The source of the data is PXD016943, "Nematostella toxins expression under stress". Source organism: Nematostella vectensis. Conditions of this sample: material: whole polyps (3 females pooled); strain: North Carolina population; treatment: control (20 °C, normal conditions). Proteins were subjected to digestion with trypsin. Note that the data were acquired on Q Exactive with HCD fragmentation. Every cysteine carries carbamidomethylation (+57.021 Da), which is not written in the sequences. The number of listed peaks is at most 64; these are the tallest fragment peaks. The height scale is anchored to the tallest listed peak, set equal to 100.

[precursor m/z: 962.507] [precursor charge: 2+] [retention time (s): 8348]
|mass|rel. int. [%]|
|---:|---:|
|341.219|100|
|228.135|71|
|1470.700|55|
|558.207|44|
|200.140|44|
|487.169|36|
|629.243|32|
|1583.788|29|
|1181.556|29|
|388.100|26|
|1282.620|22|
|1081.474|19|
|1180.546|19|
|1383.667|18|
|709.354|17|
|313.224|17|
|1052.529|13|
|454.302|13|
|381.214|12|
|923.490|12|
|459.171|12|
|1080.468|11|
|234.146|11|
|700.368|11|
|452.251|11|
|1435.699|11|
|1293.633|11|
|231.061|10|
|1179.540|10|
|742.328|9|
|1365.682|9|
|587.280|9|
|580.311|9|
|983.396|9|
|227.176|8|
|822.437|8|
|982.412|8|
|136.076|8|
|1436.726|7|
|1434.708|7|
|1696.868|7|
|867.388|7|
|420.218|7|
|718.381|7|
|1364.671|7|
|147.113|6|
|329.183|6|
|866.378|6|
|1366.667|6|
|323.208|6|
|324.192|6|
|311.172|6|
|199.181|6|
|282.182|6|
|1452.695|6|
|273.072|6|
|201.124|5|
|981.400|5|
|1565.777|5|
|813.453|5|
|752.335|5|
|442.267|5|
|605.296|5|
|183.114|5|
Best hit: NLLLSTTEETIEQAFSK, 99%
Modifications: none; Matched intensity: 55%; Cleavages seen: 14 of 16; Taxon: Nematostella vectensis; Measured neutral mass: 1922.999 Da
Fragment annotation: 147.113 (y1+), 183.114 (int(LS-H2O)), 199.181 (int(LL-CO)), 200.140 (a2+), 201.124 (int(LS)), 227.176 (int(LL)), 228.135 (b2+), 234.146 (y2+), 313.224 (a3+), 323.208 (b3-H2O+), 324.192 (b3-NH3+), 341.219 (b3+), 381.214 (y3+), 452.251 (y4+), 454.302 (b4+), 580.311 (y5+), 709.354 (y6+), 822.437 (y7+), 923.490 (y8+), 1052.529 (y9+), 1282.620 (y11+), 1383.667 (y12+), 1452.695 (y13-H2O+), 1470.700 (y13+), 1565.777 (y14-H2O+), 1583.788 (y14+), 1696.868 (y15+)